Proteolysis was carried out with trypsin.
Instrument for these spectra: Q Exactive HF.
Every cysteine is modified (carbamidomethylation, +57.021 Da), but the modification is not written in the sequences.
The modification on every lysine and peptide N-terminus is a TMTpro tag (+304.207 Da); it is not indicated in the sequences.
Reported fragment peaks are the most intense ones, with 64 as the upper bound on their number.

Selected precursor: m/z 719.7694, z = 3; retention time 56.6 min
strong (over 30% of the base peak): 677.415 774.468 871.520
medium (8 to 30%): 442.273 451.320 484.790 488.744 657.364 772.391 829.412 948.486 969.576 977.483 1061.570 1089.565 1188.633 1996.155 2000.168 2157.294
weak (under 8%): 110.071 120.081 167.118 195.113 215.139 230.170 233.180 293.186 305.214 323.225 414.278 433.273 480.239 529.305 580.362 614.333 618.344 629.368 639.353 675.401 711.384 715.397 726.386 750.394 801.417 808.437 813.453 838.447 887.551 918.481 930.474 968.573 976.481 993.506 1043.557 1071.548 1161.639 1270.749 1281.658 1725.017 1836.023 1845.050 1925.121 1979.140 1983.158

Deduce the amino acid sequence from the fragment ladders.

The neutral mass calculated from the precursor m/z 719.7694 and charge 3+ is 2156.286 Da.

y ions, from the C-terminus, starting at water plus a proton (19.018):
y1 451.320: +432.302 = K(+304.21)
y2 580.362: +129.042 = E
y4 838.447: +258.085 = a gap consistent with E + E
y5 1270.749: +432.302 = K(+304.21)
y 1725.017: +454.268 = an open gap
The gap from the last y ion to the whole peptide (MH+) is 432.28, which corresponds to Q with the terminal +304.21

The b ions, taken from the N-terminus, build up from a proton (1.007):
b1 433.273: +432.266 = Q with the terminal +304.21
b3 675.401: +242.128 = tentatively E + L/I, order unknown
b4 774.468: +99.067 = V
b5 887.551: +113.083 = L/I

So far the sequence reads Q{242.128}VLK{258.085}EK, with masses in place of the unread parts. Mass does not tell L from I, so L stands for either.

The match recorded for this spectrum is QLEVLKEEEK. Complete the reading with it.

The gap of 242.128 is LE, calculated 242.127.
The gap of 258.085 is EE, calculated 258.085.
Whole peptide: calculated 2156.287 Da, measured 2156.286.

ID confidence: near certain
Identified fragments: 774.468 b4 | 2157.294 precursor | 451.320 y1 | 580.362 y2 | 305.214 cleaved tag | 433.273 b1 | 1725.017 y9 | 675.401 b3 | 838.447 y4 | 1270.749 y5 | 887.551 b5